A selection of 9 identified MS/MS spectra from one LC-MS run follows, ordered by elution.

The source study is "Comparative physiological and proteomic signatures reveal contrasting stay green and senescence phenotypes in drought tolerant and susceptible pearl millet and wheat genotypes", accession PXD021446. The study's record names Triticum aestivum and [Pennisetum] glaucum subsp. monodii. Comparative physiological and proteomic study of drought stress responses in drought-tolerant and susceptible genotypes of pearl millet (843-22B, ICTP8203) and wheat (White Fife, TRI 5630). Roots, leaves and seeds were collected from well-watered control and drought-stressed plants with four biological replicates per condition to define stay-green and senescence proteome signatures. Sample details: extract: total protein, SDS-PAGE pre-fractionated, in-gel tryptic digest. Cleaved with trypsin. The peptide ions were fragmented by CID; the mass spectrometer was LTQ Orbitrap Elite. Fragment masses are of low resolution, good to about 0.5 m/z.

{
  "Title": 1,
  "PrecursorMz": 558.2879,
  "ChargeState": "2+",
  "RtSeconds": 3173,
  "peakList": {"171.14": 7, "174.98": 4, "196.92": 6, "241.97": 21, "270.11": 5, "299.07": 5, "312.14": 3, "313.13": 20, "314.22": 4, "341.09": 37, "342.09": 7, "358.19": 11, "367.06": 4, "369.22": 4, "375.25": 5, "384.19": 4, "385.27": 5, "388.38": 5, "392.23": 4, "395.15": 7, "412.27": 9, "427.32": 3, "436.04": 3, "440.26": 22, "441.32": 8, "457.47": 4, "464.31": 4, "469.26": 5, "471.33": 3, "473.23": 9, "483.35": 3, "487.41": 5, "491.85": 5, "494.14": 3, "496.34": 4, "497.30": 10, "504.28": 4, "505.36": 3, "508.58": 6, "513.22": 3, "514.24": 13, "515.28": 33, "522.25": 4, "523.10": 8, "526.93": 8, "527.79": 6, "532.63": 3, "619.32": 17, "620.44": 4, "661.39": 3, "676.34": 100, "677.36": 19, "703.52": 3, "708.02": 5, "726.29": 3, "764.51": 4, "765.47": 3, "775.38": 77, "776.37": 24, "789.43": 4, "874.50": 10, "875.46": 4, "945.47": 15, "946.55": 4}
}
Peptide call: VAAVVGDEAER [99%]
Molecular formula: C46H78N14O18 | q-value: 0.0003
Ions assigned: 375.25 is y3 | 504.28 is y4 | 619.32 is y5 | 676.34 is y6 | 775.38 is y7 | 874.50 is y8 | 945.47 is y9 | 473.23 is y9++ | 171.14 is b2 | 241.97 is b3 | 341.09 is b4 | 440.26 is b5 | 497.30 is b6 | 358.19 is y3-NH3 | 313.13 is a4 | 412.27 is a5 | 441.32 is b5 isotope | 620.44 is y5 isotope | 677.36 is y6 isotope | 776.37 is y7 isotope | 875.46 is y8 isotope | 946.55 is y9 isotope

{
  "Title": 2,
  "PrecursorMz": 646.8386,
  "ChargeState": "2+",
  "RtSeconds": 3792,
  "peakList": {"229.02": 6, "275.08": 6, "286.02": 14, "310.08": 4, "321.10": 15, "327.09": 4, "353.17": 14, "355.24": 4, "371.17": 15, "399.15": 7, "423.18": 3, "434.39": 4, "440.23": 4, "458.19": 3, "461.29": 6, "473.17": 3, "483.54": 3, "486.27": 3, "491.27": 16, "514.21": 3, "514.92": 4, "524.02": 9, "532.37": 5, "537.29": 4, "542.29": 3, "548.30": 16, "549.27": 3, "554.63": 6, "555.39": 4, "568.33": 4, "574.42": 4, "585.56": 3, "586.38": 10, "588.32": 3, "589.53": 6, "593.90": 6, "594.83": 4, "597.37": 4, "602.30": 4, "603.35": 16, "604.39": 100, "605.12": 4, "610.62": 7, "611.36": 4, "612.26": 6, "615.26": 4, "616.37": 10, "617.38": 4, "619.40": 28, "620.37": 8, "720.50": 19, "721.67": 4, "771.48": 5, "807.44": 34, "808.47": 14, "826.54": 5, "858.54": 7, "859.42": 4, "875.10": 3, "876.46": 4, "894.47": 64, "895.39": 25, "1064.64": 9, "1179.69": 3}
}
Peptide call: LDGLSSTASSVAGK [99%]
Molecular formula: C53H93N15O22 | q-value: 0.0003
Ions assigned: 275.08 is y3 | 461.29 is y5 | 548.30 is y6 | 619.40 is y7 | 720.50 is y8 | 807.44 is y9 | 894.47 is y10 | 1064.64 is y12 | 1179.69 is y13 | 229.02 is b2 | 286.02 is b3 | 399.15 is b4 | 486.27 is b5 | 602.30 is y7-NH3 | 876.46 is y10-H2O | 524.02 is y12-H2O++ | 371.17 is a4 | 458.19 is a5 | 549.27 is y6 isotope | 620.37 is y7 isotope | 721.67 is y8 isotope | 808.47 is y9 isotope | 895.39 is y10 isotope

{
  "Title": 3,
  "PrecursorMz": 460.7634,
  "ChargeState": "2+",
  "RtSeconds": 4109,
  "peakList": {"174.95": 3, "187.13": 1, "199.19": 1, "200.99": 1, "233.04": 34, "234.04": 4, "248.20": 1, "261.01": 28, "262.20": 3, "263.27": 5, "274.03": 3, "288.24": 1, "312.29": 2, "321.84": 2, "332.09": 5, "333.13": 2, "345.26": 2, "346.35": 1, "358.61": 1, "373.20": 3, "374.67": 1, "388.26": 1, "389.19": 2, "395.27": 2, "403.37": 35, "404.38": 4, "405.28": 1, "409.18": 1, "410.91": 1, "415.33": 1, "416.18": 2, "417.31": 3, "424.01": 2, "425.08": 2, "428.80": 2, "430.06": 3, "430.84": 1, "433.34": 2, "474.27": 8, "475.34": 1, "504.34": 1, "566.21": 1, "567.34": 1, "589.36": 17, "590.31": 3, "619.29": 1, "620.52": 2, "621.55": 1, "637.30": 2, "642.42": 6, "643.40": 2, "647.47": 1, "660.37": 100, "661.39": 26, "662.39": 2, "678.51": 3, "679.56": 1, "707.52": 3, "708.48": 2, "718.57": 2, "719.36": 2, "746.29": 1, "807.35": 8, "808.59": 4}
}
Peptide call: LFADTVVR [99%]
Molecular formula: C42H69N11O12 | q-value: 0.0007
Ions assigned: 174.95 is y1 | 274.03 is y2 | 373.20 is y3 | 474.27 is y4 | 589.36 is y5 | 660.37 is y6 | 807.35 is y7 | 261.01 is b2 | 332.09 is b3 | 642.42 is y6-H2O | 233.04 is a2 | 475.34 is y4 isotope | 590.31 is y5 isotope | 661.39 is y6 isotope

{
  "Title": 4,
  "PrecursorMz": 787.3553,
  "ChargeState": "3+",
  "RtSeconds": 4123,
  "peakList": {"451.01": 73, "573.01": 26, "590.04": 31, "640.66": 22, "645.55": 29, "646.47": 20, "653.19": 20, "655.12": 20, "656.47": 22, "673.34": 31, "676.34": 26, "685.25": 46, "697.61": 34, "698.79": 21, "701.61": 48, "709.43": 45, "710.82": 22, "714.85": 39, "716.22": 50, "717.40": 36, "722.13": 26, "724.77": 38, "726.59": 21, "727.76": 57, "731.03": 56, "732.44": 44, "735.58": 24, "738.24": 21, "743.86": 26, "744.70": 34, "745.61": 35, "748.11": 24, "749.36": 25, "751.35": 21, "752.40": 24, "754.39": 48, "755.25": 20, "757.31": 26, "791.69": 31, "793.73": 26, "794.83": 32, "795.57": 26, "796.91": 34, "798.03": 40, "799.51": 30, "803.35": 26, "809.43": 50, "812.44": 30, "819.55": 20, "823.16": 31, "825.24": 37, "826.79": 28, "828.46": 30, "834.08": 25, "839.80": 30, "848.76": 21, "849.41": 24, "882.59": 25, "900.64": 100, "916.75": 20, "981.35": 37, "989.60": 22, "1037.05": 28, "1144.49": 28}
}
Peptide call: VLSQQM(ox)DYYSNDPSADQINR [90%]
Molecular formula: C98H150N28O38S | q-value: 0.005
Ions assigned: 716.22 is y6 | 803.35 is y7 | 981.35 is b8 | 1144.49 is b9 | 673.34 is b11++ | 731.03 is b12++ | 823.16 is b14++ | 849.41 is b15-H2O++

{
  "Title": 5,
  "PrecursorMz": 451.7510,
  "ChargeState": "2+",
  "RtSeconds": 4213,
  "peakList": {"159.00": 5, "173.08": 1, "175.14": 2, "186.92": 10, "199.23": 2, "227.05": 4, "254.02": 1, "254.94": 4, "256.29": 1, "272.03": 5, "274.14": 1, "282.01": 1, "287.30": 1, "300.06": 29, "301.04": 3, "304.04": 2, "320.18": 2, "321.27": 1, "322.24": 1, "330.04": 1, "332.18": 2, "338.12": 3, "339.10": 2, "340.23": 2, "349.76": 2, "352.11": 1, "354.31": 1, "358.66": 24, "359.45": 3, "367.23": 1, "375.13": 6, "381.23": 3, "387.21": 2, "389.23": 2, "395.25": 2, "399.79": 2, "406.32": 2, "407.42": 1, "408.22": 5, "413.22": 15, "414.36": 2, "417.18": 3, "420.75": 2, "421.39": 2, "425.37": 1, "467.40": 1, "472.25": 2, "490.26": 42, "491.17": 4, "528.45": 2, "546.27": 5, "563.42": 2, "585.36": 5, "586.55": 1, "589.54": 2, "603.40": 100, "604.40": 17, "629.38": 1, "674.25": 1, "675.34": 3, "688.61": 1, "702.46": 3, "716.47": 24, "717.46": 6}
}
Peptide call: DAILDTVR [99%]
Molecular formula: C38H67N11O14 | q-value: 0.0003
Ions assigned: 175.14 is y1 | 375.13 is y3 | 490.26 is y4 | 603.40 is y5 | 716.47 is y6 | 358.66 is y6++ | 186.92 is b2 | 300.06 is b3 | 413.22 is b4 | 528.45 is b5 | 585.36 is y5-H2O | 159.00 is a2 | 272.03 is a3 | 414.36 is b4 isotope | 491.17 is y4 isotope | 586.55 is y5-H2O isotope | 604.40 is y5 isotope | 717.46 is y6 isotope

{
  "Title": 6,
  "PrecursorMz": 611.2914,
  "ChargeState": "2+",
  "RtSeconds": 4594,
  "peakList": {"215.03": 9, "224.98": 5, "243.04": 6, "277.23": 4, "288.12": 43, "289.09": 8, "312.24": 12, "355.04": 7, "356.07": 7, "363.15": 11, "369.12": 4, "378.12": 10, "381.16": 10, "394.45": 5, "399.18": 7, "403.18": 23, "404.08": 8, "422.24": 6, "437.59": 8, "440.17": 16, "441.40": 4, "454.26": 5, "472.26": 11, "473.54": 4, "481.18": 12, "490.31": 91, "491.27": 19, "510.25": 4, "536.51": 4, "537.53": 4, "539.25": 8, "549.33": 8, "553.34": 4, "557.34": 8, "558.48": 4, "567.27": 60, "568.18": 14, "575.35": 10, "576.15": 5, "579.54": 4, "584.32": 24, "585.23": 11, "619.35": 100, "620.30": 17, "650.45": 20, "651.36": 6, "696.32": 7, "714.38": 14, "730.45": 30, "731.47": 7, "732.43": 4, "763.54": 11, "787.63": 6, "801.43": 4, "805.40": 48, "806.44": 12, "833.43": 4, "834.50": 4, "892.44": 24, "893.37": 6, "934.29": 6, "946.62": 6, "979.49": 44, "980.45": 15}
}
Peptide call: ELSSWESDLR [99%]
Molecular formula: C52H80N14O20 | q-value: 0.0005
Ions assigned: 288.12 is y2 | 490.31 is y4 | 619.35 is y5 | 805.40 is y6 | 892.44 is y7 | 979.49 is y8 | 243.04 is b2 | 934.29 is b8 | 472.26 is y4-H2O | 312.24 is b3-H2O | 399.18 is b4-H2O | 714.38 is b6-H2O | 801.43 is b7-H2O | 215.03 is a2 | 575.35 is a5 | 403.18 is y3 or y6++ | 491.27 is y4 isotope | 620.30 is y5 isotope | 806.44 is y6 isotope | 893.37 is y7 isotope | 980.45 is y8 isotope

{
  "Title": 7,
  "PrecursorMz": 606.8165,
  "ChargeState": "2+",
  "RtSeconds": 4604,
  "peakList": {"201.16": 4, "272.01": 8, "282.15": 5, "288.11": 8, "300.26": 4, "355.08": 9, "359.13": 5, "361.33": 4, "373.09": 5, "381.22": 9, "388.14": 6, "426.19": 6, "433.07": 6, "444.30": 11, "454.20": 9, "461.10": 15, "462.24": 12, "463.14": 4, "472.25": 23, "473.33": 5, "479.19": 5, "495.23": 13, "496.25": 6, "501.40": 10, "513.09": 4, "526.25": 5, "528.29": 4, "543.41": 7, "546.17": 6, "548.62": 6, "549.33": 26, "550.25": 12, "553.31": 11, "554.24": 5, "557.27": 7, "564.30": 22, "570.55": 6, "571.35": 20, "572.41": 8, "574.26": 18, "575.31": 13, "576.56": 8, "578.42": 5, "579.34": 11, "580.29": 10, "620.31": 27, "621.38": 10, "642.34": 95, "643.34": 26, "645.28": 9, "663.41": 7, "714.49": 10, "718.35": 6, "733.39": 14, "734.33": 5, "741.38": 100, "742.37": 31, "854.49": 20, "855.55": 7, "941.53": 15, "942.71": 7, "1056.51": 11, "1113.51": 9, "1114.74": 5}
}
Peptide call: VGDSLVFNYAK [99%]
Molecular formula: C56H85N13O17 | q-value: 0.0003
Ions assigned: 381.22 is y3 | 495.23 is y4 | 642.34 is y5 | 741.38 is y6 | 854.49 is y7 | 941.53 is y8 | 1056.51 is y9 | 1113.51 is y10 | 557.27 is y10++ | 272.01 is b3 | 359.13 is b4 | 472.25 is b5 | 571.35 is b6 | 718.35 is b7 | 201.16 is y2-NH3 | 454.20 is b5-H2O | 553.31 is b6-H2O | 444.30 is a5 | 543.41 is a6 | 473.33 is b5 isotope | 496.25 is y4 isotope | 572.41 is b6 isotope | 643.34 is y5 isotope | 742.37 is y6 isotope | 855.55 is y7 isotope | 942.71 is y8 isotope

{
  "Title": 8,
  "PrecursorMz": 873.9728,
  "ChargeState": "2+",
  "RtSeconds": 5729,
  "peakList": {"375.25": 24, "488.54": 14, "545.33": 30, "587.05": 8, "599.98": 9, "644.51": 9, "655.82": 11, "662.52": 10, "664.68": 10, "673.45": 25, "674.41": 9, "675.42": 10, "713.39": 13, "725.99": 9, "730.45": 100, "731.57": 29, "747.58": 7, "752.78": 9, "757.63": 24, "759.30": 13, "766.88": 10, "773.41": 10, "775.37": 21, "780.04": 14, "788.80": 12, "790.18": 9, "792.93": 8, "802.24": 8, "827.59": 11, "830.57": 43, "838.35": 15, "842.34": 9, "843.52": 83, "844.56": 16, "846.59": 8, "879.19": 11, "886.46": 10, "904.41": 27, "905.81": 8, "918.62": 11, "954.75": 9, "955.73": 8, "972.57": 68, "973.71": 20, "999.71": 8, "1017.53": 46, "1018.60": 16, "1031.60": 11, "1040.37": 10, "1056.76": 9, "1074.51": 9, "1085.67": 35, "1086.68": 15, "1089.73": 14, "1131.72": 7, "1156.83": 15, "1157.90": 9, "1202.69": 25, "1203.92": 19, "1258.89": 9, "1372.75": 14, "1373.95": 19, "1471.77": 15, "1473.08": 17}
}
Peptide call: AVFGDTALELGQGLVTR [99%]
Molecular formula: C77H127N21O25 | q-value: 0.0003
Ions assigned: 545.33 is y5 | 673.45 is y6 | 730.45 is y7 | 843.52 is y8 | 972.57 is y9 | 1085.67 is y10 | 1156.83 is y11 | 775.37 is b8 | 904.41 is b9 | 1017.53 is b10 | 1074.51 is b11 | 1202.69 is b12 | 1471.77 is b15 | 713.39 is y7-NH3 | 886.46 is b9-H2O | 747.58 is a8 | 375.25 is b4 or y3 | 1372.75 is y13 or b14 | 674.41 is y6 isotope | 731.57 is y7 isotope | 844.56 is y8 isotope | 973.71 is y9 isotope | 1018.60 is b10 isotope | 1086.68 is y10 isotope | 1157.90 is y11 isotope

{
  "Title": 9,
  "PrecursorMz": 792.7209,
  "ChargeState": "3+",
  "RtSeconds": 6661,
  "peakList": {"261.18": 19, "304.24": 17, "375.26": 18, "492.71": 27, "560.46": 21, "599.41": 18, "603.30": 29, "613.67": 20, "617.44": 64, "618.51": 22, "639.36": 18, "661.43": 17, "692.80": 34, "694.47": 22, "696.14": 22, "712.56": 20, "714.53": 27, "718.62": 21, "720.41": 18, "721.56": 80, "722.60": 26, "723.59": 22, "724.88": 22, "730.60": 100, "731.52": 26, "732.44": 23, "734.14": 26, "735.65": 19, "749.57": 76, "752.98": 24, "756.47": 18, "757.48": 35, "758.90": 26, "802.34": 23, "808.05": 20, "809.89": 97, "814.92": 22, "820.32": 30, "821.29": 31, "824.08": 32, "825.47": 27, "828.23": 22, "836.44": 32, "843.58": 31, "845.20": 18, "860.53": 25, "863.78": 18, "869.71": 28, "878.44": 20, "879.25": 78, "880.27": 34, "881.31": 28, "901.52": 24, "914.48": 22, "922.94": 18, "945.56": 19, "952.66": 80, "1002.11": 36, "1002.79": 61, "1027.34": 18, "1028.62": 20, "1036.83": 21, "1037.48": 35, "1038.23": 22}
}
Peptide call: DAWTFGAADPNSGTAALLELAER [99%]
Molecular formula: C104H158N28O36 | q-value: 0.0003
Ions assigned: 304.24 is y2 | 375.26 is y3 | 617.44 is y5 | 730.60 is y6 | 843.58 is y7 | 914.48 is y8 | 721.56 is y14++ | 878.44 is y18++ | 1002.79 is y20++ | 749.57 is b7 | 820.32 is b8 | 824.08 is b17++ | 1037.48 is b21++ | 599.41 is y5-H2O | 603.30 is b5-H2O | 712.56 is y6-H2O or y14-H2O++ | 618.51 is y5 isotope | 731.52 is y6 isotope